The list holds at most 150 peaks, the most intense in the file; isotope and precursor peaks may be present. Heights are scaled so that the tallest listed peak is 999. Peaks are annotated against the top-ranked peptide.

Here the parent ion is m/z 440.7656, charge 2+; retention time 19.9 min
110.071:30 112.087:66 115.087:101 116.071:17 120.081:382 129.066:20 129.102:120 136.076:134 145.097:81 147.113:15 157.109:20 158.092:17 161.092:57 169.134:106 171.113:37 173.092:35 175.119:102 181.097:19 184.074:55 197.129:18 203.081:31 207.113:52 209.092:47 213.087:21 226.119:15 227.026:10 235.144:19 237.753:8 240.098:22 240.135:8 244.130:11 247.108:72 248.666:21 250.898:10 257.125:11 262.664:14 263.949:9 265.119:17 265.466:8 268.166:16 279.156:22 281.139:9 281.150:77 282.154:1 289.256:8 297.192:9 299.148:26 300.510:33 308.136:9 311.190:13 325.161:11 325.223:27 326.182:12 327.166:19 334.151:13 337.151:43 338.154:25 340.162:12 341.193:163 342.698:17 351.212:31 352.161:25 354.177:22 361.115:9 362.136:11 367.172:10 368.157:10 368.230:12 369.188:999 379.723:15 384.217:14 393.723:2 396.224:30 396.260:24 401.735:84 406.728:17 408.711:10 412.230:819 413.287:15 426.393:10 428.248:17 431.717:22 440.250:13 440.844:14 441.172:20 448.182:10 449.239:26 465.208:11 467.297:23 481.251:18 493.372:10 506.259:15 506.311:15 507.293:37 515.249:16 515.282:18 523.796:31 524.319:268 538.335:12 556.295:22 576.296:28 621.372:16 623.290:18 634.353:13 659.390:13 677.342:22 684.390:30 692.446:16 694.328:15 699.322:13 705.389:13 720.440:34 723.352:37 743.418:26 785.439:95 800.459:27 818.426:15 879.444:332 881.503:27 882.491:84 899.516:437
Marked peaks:
- 161.092: y2 +AA
- 325.223: b3 +KPV
- 396.260: b4 +A
- 524.319: b5 +Q
- 262.664: b5^2
- 621.372: b6 +P
- 311.190: b6^2
- 720.440: b7 +V
- 506.311: b5-H2O
- 507.293: b5-NH3
- 692.446: a7
Putative peptide: KPVAQPVAA
P(correct): 0.90
Formula: C40H69N11O11; Error: -1.3 ppm; Intensity explained: 8%; Bond coverage: 5 of 8; Order taken from the database: K1-V3

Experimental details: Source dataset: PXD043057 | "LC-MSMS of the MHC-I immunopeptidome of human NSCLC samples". Source species: Homo sapiens. Recorded for this sample: material: lung tumor tissue; clinical group: non-small cell lung carcinoma; extract: MHC class I immunoprecipitation (W6/32), eluted peptides. Protease: none. The instrument in this experiment was orbitrap.